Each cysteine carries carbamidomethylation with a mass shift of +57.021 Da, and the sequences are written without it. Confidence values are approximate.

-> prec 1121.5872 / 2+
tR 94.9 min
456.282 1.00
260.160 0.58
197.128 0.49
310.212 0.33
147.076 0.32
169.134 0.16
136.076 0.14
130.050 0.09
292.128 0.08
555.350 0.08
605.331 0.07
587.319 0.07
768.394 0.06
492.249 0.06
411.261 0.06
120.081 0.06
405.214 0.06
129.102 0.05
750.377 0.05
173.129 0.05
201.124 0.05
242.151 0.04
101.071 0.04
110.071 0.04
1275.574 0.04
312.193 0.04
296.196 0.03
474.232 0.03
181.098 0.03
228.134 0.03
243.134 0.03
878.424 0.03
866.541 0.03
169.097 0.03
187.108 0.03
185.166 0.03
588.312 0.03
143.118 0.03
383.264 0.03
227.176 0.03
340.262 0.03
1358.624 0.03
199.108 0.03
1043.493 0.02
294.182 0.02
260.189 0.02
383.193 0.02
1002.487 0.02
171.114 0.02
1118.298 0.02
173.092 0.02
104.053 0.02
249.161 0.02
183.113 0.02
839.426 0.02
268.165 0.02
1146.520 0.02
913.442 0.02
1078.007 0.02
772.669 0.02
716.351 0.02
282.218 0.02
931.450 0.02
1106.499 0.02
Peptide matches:
1. SIYQLYYENTTPTLVPVIQ | 0.99
Precursor mass error: +1.3 ppm; Bonds covered: 10 of 18; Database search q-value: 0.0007; Measured neutral mass: 2241.160 Da; Cleavage: one end was not made by the enzyme; Residues whose order the peaks leave open: S1-I2, Y3-Q4, E8-T11, P12-L14, P16-V17
Explained peaks: 456.282 [y4] | 260.160 [y2] | 197.128 [int. VP] | 310.212 [int. LVP] | 147.076 [y1] | 169.134 [int. VP-CO] | 136.076 [Y immonium] | 130.050 [y1-NH3] | 292.128 [int. YQ] | 555.350 [y5] | 605.331 [b5] | 587.319 [b5-H2O] | 768.394 [b6] | 492.249 [b4] | 411.261 [int. PTLV] | 405.214 [int. IYQ] | 750.377 [b6-H2O] | 173.129 [a2] | 201.124 [b2] | 242.151 [y2-H2O] | 101.071 [Q immonium] | 312.193 [int. PTL] | 296.196 [int. VPV] | 474.232 [b4-H2O] | 181.098 [int. TP-H2O] | 243.134 [y2-NH3] | 866.541 [y8] | 1358.624 [b11-H2O] | 199.108 [int. TP] | 294.182 [int. PTL-H2O] | 171.114 [int. TP-CO] | 183.113 [b2-H2O] | 913.442 [b7-H2O] | 931.450 [b7]

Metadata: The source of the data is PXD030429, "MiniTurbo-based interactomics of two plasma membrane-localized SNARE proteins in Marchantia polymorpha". Source organism: Marchantia polymorpha. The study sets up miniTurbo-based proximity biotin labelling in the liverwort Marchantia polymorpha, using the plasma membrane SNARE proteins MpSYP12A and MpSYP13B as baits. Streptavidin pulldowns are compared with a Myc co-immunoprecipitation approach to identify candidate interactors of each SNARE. Digested with trypsin. The peptide ions were fragmented by HCD; the mass spectrometer was Q Exactive.